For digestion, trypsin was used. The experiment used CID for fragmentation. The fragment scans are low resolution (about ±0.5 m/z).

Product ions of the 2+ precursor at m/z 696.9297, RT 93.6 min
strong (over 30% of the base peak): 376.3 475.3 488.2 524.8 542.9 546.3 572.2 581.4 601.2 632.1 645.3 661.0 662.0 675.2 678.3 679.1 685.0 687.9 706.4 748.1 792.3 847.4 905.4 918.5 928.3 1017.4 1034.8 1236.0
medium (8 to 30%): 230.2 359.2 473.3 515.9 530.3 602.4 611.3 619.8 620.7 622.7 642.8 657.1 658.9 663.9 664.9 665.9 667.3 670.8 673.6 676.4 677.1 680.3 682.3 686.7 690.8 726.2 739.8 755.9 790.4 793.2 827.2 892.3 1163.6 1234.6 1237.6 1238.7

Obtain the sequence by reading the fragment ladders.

The precursor at m/z 696.9297 with charge 2+ has a neutral mass of 1391.845 Da.

y series, read from the C-terminus, starting from water plus a proton (19.018):
y1 376.3: +357.3 = K(+229.16)
y2 475.3: +99.0 = V
y3 546.3: +71.0 = A
y4 645.3: +99.0 = V
y5 792.3: +147.0 = F
y6 905.4: +113.1 = L/I
y7 1034.8: +129.4 = E
MH+ minus the last y ion: 358.1 = E with the terminal +229.16

b-ion ladder, read starting at the N-terminus, from a single proton (1.007):
b2 488.2: +487.2 = maybe E + E, after taking off the terminal +229.16
b3 601.2: +113.0 = L/I
b4 748.1: +146.9 = F
b5 847.4: +99.3 = V
b6 918.5: +71.1 = A
b7 1017.4: +98.9 = V
The gap from the last b ion to the whole peptide (MH+, less water) is 357.4, which corresponds to K(+229.16)

[+229.1629]-EEIFVAVK[+229.1629] matches; calculated mass 1391.843 Da. Note that the steps do not separate L from I.

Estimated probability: 99%
Annotated peaks: b1 or y1-17 = 359.2, y1 = 376.3, y2 = 475.3, b2 = 488.2, y3 = 546.3, b3 = 601.2, b3 iso1 = 602.4, y4 = 645.3, precursor-18^2+ = 687.9, b4 = 748.1, y5 = 792.3, y5 iso1 = 793.2, b5 = 847.4, y6 = 905.4, b6 = 918.5, b7 = 1017.4, y7 = 1034.8